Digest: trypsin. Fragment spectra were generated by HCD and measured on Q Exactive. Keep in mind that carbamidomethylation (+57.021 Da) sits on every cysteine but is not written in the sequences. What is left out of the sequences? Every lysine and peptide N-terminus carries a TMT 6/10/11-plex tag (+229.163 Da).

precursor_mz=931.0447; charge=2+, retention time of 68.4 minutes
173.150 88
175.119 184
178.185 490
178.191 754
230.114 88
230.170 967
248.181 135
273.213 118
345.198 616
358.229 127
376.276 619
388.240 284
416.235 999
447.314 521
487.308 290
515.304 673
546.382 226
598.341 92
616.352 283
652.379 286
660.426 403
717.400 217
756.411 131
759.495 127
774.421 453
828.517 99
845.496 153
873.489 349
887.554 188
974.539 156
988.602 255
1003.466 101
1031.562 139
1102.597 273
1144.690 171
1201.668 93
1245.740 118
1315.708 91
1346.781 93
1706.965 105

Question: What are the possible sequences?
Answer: DAVTTGVTGAVNVAK, secure, 99%

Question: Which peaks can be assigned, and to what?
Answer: 416.235 = b2 | 230.170 = intact tag | 515.304 = b3 | 376.276 = y1 | 345.198 = b1 | 447.314 = y2 | 774.421 = b6 | 660.426 = y4 | 873.489 = b7 | 487.308 = a3 | 388.240 = a2 | 616.352 = b4 | 1102.597 = b10 | 988.602 = y8 | 546.382 = y3 | 717.400 = b5 | 887.554 = y7 | 1144.690 = y10 | 974.539 = b8 | 845.496 = a7 | 1031.562 = b9 | 756.411 = b6-H2O | 759.495 = y5 | 1245.740 = y11 | 1346.781 = y12 | 1201.668 = b11 | 598.341 = b4-H2O | 1315.708 = b12 | 230.114 = internal-TGA

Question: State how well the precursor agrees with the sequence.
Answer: theoretical_mz=931.0434; error=+1.4 ppm.

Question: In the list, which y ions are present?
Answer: y1, y2, y3, y4, y5, y7, y8, y10, y11 and y12.

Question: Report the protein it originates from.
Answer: Perilipin-4 (PLIN4, Q96Q06), residues 962 to 976.